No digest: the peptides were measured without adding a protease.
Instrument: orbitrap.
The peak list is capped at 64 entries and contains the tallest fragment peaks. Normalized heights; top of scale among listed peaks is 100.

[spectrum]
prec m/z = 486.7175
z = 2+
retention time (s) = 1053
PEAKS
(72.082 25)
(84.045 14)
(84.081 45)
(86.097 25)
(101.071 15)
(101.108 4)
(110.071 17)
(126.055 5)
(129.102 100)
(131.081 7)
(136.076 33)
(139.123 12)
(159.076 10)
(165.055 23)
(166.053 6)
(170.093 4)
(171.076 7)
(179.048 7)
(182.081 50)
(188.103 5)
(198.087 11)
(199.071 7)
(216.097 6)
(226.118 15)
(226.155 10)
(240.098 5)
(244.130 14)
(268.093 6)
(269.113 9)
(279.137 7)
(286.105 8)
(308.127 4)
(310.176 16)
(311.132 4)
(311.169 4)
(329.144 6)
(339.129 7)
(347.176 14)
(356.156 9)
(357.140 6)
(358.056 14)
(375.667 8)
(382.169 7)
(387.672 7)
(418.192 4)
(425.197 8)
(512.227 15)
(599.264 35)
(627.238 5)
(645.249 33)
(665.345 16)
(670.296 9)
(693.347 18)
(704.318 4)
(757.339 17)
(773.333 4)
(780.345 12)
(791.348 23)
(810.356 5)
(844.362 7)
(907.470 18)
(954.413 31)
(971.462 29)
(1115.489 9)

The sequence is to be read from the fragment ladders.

The precursor, m/z 486.7175 with charge state 2+, has neutral mass 971.420 Da.

Beginning at water plus a proton (19.018), read the y ions from the C-terminus:
y1 182.081: +163.063 = Y
y2 310.176: +128.095 = K
y3 425.197: +115.021 = D
y4 512.227: +87.030 = S
y5 599.264: +87.037 = S
y6 670.296: +71.032 = A
y7 757.339: +87.043 = S
y8 844.362: +87.023 = S
MH+ minus the last y ion: 128.07 = Q

The b-ion series, read from the N-terminus, with a start of 1.007 (one proton):
b2 216.097: +215.090 = tentatively N + T, or Q + S, order unknown
b? 791.348: +575.251 = a gap (residues unknown)
Gap from the last b ion to MH+ - H2O: 163.07 = Y

QSSASSDKY, calculated mass 971.420 Da, is the peptide that was matched.

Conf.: 0.99
Annotation: 182.081 -> y1 +Y | 310.176 -> y2 +K | 425.197 -> y3 +D | 512.227 -> y4 +S | 599.264 -> y5 +S | 670.296 -> y6 +A | 757.339 -> y7 +S | 844.362 -> y8 +S | 216.097 -> b2 +QS | 791.348 -> b8 | 198.087 -> b2-H2O | 199.071 -> b2-NH3 | 286.105 -> b3-NH3 | 356.156 -> b4-H2O | 357.140 -> b4-NH3 | 645.249 -> b7-H2O | 773.333 -> b8-H2O | 387.672 -> b8-NH3²⁺ | 101.071 -> a1 | 188.103 -> a2 | 418.192 -> int(SSDK) | 84.045 -> Q-NH3 immonium | 84.081 -> K-NH3 immonium | 101.108 -> K immonium | 136.076 -> Y immonium